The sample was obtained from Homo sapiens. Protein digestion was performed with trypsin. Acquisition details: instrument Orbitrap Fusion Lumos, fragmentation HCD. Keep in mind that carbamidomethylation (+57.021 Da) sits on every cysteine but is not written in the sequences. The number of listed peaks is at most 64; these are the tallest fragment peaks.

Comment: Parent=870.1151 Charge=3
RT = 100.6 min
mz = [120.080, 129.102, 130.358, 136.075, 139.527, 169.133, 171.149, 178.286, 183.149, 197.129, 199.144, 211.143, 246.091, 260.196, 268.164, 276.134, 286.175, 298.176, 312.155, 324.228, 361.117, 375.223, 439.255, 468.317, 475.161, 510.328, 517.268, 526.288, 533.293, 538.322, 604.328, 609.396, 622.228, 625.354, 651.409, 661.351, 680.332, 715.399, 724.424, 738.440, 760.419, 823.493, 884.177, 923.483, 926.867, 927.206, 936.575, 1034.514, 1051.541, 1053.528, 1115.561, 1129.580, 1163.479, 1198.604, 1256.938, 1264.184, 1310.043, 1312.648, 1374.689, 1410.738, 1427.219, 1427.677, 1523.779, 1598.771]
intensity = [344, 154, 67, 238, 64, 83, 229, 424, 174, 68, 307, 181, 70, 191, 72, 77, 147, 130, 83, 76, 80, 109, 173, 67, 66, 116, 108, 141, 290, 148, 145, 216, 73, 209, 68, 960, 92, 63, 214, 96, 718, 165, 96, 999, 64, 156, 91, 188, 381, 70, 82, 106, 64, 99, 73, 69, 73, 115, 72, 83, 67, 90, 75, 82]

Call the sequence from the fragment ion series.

For precursor m/z 870.1151 and charge 3+: neutral mass 2607.323 Da.

y ladder, read from the C-terminal end, beginning with water plus a proton (19.018):
y2 260.196: +241.178 = a gap consistent with K + L/I
y3 375.223: +115.027 = D
y5 533.293: +158.070 = a gap consistent with A + S, or G + T
y6 604.328: +71.035 = A
y7 661.351: +57.023 = G
y8 760.419: +99.068 = V
y9 923.483: +163.064 = Y
y10 1051.541: +128.058 = Q
y11 1198.604: +147.063 = F
y12 1312.648: +114.044 = N
y13 1427.677: +115.029 = D
The last y ion falls 1180.65 short of MH+, which corresponds to an unresolved gap

b ions in order from the N-terminus, measured from a proton (1.007):
b2 199.144: +198.137 = a gap consistent with V + V
b3 286.175: +87.031 = S
b ion 609.396: +323.221 = an unresolved gap
b ion 724.424: +115.028 = D
b ion 823.493: +99.069 = V
b ion 936.575: +113.082 = L/I
b ion 1410.738: +474.163 = an unresolved gap

Joining the ladders at b 936.575 and y 1427.677: 245.09 = a gap consistent with M + N

What the steps support is [198.137 Da]S[323.221 Da]DVL[245.09 Da]DNFQYVGA[158.070 Da]D[241.178 Da]; they leave the rest open. Each L may be isoleucine.

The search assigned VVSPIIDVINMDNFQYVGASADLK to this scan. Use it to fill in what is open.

198.137: VV, 198.137 by calculation
323.221: PII, 323.221 by calculation
245.09: NM, 245.083 by calculation
158.070: SA, 158.069 by calculation
241.178: LK, 241.179 by calculation
Peptide mass: 2607.325 Da (calculated).

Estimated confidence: 99%
Marked peaks:
260.20 y2 +LK
375.22 y3 +D
533.29 y5 +SA
604.33 y6 +A
661.35 y7 +G
760.42 y8 +V
923.48 y9 +Y
1051.54 y10 +Q
1198.60 y11 +F
1312.65 y12 +N
1427.68 y13 +D
199.14 b2 +VV
286.18 b3 +S
609.40 b6 +PII
724.42 b7 +D
823.49 b8 +V
936.58 b9 +I
1410.74 b13
129.10 y1-H2O
1034.51 y10-NH3
517.27 y10-H2O++
268.16 b3-H2O
171.15 a2
183.15 PI-CO internal
211.14 PI internal
246.09 NM internal
276.13 FQ internal
298.18 SPI internal
324.23 PII internal
361.12 NMD internal
439.26 PIID internal
475.16 NMDN internal
538.32 PIIDV internal
651.41 PIIDVI internal
120.08 imm. F
136.08 imm. Y